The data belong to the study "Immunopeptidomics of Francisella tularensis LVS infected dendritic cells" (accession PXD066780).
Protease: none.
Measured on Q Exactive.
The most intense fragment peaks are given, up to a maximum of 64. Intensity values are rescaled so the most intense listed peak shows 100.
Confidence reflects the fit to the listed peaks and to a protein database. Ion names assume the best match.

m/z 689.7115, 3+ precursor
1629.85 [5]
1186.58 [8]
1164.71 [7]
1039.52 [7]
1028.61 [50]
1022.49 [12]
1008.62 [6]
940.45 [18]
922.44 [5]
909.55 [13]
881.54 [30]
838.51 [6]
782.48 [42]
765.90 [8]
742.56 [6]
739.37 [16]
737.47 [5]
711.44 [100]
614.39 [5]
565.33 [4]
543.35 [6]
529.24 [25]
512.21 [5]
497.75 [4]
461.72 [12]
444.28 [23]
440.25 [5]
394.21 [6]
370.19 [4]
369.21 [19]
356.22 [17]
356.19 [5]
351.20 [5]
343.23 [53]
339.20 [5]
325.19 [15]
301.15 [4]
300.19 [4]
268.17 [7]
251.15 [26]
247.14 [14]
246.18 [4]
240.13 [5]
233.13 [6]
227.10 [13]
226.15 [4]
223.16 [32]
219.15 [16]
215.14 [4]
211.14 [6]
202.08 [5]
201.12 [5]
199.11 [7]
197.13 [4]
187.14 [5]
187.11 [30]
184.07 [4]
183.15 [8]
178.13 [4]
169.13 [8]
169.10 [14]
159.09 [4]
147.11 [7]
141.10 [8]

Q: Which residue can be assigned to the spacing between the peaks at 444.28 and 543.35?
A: The residue matching the gap of 99.07 is valine (V), residue mass 99.07.

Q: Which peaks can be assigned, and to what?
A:
147.11 → y1
246.18 → y2
343.23 → y3
444.28 → y4
543.35 → y5
614.39 → y6
711.44 → y7
356.22 → y7++
782.48 → y8
881.54 → y9
1028.61 → y10
529.24 → b5
739.37 → b7
370.19 → b7++
940.45 → b9
1039.52 → b10
1186.58 → b11
227.10 → b2-NH3
512.21 → b5-NH3
922.44 → b9-H2O
461.72 → b9-H2O++
1022.49 → b10-NH3
141.10 → internal AP-CO
169.10 → internal AP
169.13 → internal PV-CO
183.15 → internal PL-CO
184.07 → internal NS-H2O
187.11 → internal SV
197.13 → internal PV
199.11 → internal TP
201.12 → internal VT
202.08 → internal NS
211.14 → internal PL
219.15 → internal VF-CO
240.13 → internal APA
247.14 → internal VF
268.17 → internal VAP
301.15 → internal NSV
325.19 → internal NPL
339.20 → internal VAPA
369.21 → internal PAVT
565.33 → internal PAVTPV

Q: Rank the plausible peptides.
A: DKNGNPLNSVFVAPAVTPVK
Assignment confidence: 99%
Also possible: none